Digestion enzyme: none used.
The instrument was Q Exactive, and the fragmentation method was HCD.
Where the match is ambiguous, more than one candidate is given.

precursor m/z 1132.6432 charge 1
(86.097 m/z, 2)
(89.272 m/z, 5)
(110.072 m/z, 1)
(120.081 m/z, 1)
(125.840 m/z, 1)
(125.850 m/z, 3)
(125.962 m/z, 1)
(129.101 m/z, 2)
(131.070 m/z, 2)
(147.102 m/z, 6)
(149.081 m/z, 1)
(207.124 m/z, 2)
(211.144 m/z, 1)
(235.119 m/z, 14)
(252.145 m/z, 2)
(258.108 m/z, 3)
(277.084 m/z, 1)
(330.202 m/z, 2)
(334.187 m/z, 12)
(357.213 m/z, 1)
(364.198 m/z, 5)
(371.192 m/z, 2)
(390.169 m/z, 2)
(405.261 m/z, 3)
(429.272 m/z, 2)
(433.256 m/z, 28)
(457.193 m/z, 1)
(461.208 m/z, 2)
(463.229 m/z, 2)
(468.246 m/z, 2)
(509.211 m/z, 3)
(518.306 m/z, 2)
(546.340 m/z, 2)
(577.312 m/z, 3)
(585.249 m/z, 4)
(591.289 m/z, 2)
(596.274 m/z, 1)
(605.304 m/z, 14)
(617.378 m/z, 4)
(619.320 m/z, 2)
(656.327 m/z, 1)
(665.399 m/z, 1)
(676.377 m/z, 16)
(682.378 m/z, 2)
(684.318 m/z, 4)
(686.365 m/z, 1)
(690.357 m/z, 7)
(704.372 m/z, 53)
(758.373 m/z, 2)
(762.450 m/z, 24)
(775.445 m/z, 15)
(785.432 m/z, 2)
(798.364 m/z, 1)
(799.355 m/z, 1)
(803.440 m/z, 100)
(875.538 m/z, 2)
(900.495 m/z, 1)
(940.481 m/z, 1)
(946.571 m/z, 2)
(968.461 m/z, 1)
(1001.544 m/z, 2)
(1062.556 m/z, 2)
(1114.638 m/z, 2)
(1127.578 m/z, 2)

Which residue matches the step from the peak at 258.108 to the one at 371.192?
It works out to 113.084, which fits leucine or isoleucine (L/I) (residue mass 113.084).

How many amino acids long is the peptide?
11 residues.

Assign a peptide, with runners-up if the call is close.
1) GEALPHVVPTL [90%]

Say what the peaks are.
86.097 = immonium L/I, 110.072 = immonium H, 207.124 = int(PH-CO), 211.144 = int(LP), 235.119 = int(PH), 258.108 = b3, 330.202 = y3, 334.187 = int(PHV), 371.192 = b4, 429.272 = y4, 433.256 = int(PHVV), 468.246 = b5, 577.312 = a6, 605.304 = b6, 665.399 = y6, 676.377 = a7, 686.365 = b7-H2O, 704.372 = b7, 762.450 = y7, 775.445 = a8, 785.432 = b8-H2O, 803.440 = b8, 875.538 = y8, 900.495 = b9, 946.571 = y9, 1001.544 = b10

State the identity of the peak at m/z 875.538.
The m/z 875.538 peak is y8, meaning the last 8 residues (LPHVVPTL), charge 1+.